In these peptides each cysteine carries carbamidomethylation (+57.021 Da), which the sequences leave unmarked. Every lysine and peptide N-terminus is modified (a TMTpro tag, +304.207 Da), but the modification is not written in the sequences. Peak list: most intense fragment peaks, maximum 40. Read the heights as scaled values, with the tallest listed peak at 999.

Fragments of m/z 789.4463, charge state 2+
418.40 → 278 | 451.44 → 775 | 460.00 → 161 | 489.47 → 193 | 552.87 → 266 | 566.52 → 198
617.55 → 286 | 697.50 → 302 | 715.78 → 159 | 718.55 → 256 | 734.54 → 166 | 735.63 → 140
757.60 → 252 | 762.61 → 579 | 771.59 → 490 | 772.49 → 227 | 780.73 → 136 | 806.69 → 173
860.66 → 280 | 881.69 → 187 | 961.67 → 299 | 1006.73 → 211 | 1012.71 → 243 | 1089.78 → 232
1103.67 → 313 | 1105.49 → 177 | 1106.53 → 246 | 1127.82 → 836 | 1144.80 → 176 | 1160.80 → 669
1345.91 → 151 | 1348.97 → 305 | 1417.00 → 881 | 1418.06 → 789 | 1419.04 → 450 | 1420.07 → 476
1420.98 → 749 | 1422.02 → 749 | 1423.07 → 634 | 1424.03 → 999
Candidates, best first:
#1 LAQTYMDK, 0.99
Molecular formula: C58[13C]14H118N12[15N]4O20S
Theoretical neutral mass: 1576.8780 Da
Backbone bonds with an ion: 7 of 7
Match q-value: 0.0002
Organism: Homo sapiens
Measured neutral mass: 1576.878 Da
Assigned peaks:
418.40 → 278 [b1] | 451.44 → 775 [y1] | 460.00 → 161 [?] | 489.47 → 193 [b2] | 552.87 → 266 [?] | 566.52 → 198 [y2]
617.55 → 286 [b3] | 697.50 → 302 [y3] | 715.78 → 159 [?] | 718.55 → 256 [b4] | 734.54 → 166 [?] | 735.63 → 140 [?]
757.60 → 252 [?] | 762.61 → 579 [?] | 771.59 → 490 [?] | 772.49 → 227 [?] | 780.73 → 136 [precursor-H2O++] | 806.69 → 173 [?]
860.66 → 280 [y4] | 881.69 → 187 [b5] | 961.67 → 299 [y5] | 1006.73 → 211 [?] | 1012.71 → 243 [b6] | 1089.78 → 232 [y6]
1103.67 → 313 [?] | 1105.49 → 177 [?] | 1106.53 → 246 [?] | 1127.82 → 836 [b7] | 1144.80 → 176 [?] | 1160.80 → 669 [y7]
1345.91 → 151 [?] | 1348.97 → 305 [?] | 1417.00 → 881 [?] | 1418.06 → 789 [?] | 1419.04 → 450 [?] | 1420.07 → 476 [?]
1420.98 → 749 [?] | 1422.02 → 749 [?] | 1423.07 → 634 [?] | 1424.03 → 999 [?]

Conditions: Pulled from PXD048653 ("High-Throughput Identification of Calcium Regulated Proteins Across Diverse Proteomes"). Derived from Homo sapiens. Sample details: strain: HEK293T; material: cell lysate, soluble fraction after heating; treatment: thermal gradient 42-62 °C (PISA). The digesting enzyme was trypsin. Fragment spectra were generated by CID and measured on Orbitrap Eclipse. Fragment masses are of low resolution, good to about 0.5 m/z.